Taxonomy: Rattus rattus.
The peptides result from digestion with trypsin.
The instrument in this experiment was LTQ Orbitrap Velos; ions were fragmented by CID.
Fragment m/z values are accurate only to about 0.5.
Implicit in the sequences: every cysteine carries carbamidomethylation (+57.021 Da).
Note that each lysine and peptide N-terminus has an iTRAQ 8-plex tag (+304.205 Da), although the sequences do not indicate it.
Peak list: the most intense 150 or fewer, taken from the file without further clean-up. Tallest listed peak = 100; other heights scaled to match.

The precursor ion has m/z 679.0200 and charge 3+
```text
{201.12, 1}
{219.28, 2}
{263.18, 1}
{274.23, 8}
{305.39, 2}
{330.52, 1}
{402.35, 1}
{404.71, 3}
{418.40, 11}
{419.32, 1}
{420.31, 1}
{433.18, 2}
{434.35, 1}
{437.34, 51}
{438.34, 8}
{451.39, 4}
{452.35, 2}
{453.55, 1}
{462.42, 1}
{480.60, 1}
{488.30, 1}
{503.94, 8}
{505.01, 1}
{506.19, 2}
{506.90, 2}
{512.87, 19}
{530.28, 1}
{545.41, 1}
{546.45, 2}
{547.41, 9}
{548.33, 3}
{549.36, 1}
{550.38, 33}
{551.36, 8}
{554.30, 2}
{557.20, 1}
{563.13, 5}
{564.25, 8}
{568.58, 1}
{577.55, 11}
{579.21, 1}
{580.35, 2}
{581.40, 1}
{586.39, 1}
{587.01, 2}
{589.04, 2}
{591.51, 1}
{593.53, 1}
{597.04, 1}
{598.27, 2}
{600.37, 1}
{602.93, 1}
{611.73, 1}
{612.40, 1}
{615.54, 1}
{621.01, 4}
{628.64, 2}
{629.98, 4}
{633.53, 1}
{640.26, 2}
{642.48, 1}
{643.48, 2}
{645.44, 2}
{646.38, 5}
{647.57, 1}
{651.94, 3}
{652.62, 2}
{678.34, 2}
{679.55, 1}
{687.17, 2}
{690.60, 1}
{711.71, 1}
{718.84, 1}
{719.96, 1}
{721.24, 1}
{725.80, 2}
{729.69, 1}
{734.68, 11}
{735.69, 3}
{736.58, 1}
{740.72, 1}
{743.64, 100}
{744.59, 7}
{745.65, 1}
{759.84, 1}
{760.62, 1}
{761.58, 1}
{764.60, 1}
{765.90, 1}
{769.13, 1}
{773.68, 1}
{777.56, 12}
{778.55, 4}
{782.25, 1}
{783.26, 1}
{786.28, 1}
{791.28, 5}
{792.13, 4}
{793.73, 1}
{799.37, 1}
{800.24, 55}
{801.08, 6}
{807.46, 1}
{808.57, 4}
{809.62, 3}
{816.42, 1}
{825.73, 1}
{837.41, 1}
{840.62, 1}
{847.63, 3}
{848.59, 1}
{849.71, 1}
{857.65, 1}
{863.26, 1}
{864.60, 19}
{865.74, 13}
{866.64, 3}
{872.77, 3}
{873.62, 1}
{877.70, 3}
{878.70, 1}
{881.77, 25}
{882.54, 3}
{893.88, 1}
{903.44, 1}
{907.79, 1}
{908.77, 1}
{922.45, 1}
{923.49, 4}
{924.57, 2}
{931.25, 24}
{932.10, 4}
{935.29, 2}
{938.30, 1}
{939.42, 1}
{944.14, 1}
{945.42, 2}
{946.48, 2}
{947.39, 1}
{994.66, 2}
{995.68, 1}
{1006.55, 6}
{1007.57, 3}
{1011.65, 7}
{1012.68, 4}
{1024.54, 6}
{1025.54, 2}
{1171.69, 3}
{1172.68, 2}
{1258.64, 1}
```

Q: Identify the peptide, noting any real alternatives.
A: IENM[Oxidation]DTFSNLLYVR 99%

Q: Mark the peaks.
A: 274.23: y2+, 437.34: y3+, 550.38: y4+, 777.56: y6+, 864.60: y7+, 1011.65: y8+, 418.40: b1+, 547.41: b2+, 808.57: b4+, 923.49: b5+, 1024.54: b6+, 512.87: b6++, 1171.69: b7+, 629.98: b8++, 743.64: b10++, 800.24: b11++, 881.77: b12++, 931.25: b13++, 645.44: y5-H2O+, 1006.55: b6-H2O+, 577.55: b7-H2O++, 734.68: b10-H2O++, 419.32: b1+ M+1, 438.34: y3+ M+1, 548.33: b2+ M+1, 551.36: y4+ M+1, 778.55: y6+ M+1, 865.74: y7+ M+1, 924.57: b5+ M+1, 1012.68: y8+ M+1, 1025.54: b6+ M+1, 1172.68: b7+ M+1